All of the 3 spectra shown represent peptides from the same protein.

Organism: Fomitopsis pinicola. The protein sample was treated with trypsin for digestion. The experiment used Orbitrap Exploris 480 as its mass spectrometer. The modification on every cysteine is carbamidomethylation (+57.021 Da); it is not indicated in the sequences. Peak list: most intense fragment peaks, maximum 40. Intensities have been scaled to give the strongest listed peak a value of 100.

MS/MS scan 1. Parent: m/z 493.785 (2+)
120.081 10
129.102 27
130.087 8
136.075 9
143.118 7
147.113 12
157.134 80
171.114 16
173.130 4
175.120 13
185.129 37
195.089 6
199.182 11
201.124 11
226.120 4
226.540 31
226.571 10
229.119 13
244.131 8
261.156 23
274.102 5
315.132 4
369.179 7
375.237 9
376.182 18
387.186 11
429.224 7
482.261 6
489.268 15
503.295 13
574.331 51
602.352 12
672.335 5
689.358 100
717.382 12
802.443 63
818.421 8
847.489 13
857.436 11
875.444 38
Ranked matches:
* ALIDAQVTR (confident)
Ion assignments:
157.134,a2
173.130,int(VT-CO)
175.120,y1
185.129,b2
201.124,int(VT)
229.119,int(ID)
315.132,int(DAQ)
375.237,y3
503.295,y4
574.331,y5
672.335,y6-NH3
689.358,y6
802.443,y7
Probably co-isolated: IGTDIIDNK [z=2] - y1 147.113, b2 171.114, y2 261.156, y3 376.182, b4 387.186, y4 489.268, y5 602.352, y6 717.382, y7 818.421, y8 875.444

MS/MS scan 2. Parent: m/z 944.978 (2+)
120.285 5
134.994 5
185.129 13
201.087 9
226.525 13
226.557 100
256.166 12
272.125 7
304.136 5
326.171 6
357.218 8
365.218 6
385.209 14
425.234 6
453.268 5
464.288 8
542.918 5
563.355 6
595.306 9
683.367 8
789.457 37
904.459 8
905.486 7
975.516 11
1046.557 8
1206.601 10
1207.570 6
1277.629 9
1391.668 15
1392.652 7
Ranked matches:
* LAAELNACAADPEVVAFK (confident)
Ion assignments:
185.129,b2
201.087,int(AE)
256.166,b3
272.125,int(AAE)
326.171,int(PEV)
365.218,y3
385.209,b4
464.288,y4
563.355,y5
595.306,b6-NH3
683.367,b7
789.457,y7
975.516,y9
1046.557,y10
1206.601,y11
1277.629,y12
1391.668,y13

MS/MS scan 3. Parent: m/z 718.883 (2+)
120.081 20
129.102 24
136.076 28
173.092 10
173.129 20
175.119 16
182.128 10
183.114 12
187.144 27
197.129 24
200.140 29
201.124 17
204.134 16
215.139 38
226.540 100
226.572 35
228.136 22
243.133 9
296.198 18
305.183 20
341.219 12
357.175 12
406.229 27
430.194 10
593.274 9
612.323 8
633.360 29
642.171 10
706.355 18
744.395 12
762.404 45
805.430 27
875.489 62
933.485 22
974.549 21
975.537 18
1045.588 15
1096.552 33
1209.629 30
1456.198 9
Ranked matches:
* QVLYQVLEASMR (confident)
Ion assignments:
136.076,immonium Y
175.119,y1
200.140,a2
228.136,b2
341.219,b3
593.274,y5
706.355,y6
805.430,y7
933.485,y8
1096.552,y9
1209.629,y10

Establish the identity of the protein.
Amidohydrolase-related domain-containing protein (FOMPIDRAFT_1062698, S8DWF2, Fomitopsis schrenkii).

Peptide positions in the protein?
ALIDAQVTR (155-163), LAAELNACAADPEVVAFK (179-196), QVLYQVLEASMR (369-380).

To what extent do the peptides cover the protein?
The covered part amounts to 39 of 414 residues (9%).